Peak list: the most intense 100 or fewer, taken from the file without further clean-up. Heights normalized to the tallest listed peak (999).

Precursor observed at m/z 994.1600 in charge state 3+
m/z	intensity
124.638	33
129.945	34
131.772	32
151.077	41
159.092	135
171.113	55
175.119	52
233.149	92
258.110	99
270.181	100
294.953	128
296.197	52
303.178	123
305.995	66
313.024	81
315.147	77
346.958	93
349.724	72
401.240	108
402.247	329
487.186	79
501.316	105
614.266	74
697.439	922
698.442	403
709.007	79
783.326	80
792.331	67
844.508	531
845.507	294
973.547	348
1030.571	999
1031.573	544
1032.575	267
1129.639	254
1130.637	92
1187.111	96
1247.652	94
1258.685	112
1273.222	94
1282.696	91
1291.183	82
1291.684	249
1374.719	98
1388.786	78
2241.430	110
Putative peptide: GLVPMEENSIYSSWQEVGEFPVVVQR via the M+1 peak - 85%; alternatively something else - 15%
Mods: none
Formula: C134H203N33O42S
Calculated monoisotopic mass: 2978.4484 Da
Cleavages seen: 12 of 25
Organism: Homo sapiens
Residues the ladder does not order: G1-L2, P4-Q15, P21-V22
Ion assignments:
159.092: imm W
171.113: b2+
175.119: y1+
258.110: internal QE
270.181: b3+
296.197: internal PVV
303.178: y2+
315.147: internal WQ
402.247: y3+
487.186: internal PMEE
501.316: y4+
697.439: y6+
698.442: y6+ isotope
844.508: y7+
845.507: y7+ isotope
973.547: y8+
1030.571: y9+
1031.573: y9+ isotope
1032.575: y9+ 2nd isotope
1129.639: y10+
1130.637: y10+ isotope
1258.685: y11+

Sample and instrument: The sample was sourced from Homo sapiens. Protease: trypsin. Tandem mass spectra were obtained by HCD.